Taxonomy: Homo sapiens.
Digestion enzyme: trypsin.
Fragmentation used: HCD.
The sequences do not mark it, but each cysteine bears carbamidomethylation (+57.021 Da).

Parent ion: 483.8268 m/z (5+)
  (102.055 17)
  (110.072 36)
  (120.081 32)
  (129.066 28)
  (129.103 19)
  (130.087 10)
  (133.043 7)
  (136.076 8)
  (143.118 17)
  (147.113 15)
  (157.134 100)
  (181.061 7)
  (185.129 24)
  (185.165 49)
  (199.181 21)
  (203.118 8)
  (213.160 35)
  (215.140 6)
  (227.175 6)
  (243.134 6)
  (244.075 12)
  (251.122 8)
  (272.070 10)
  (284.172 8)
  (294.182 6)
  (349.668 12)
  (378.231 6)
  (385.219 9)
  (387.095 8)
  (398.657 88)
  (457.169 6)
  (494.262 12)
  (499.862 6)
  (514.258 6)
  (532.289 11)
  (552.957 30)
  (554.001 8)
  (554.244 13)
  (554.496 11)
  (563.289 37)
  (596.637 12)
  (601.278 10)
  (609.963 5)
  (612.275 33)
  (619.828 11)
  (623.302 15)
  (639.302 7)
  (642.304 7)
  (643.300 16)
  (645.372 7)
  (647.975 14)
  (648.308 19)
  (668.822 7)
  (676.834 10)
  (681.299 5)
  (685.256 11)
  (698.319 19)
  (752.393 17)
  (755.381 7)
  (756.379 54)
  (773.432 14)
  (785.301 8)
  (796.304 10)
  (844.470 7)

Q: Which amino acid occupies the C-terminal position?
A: Lysine, K.

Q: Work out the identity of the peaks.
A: 147.113 is y1 +K | 284.172 is y2 +H | 385.219 is y3 +T | 532.289 is y4 +F | 645.372 is y5 +L | 773.432 is y7 +GA | 844.470 is y8 +A | 494.262 is y13^3 | 647.975 is y17^3 | 185.129 is b2 +AI | 129.103 is y1-H2O | 130.087 is y1-NH3 | 157.134 is a2 | 102.055 is immonium E | 110.072 is immonium H | 120.081 is immonium F | 133.043 is immonium C(cam) | 648.308 is y17^3 iso1

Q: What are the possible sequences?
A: AIECDECGKHFSHAGALFTHK
Posterior probability: 0.99

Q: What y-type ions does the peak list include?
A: y1, y2, y3, y4, y5, y7, y8, y13 and y17.

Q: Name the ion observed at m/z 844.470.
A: Identity of m/z 844.470: y8 - the last 8 residues (AGALFTHK), charge 1+.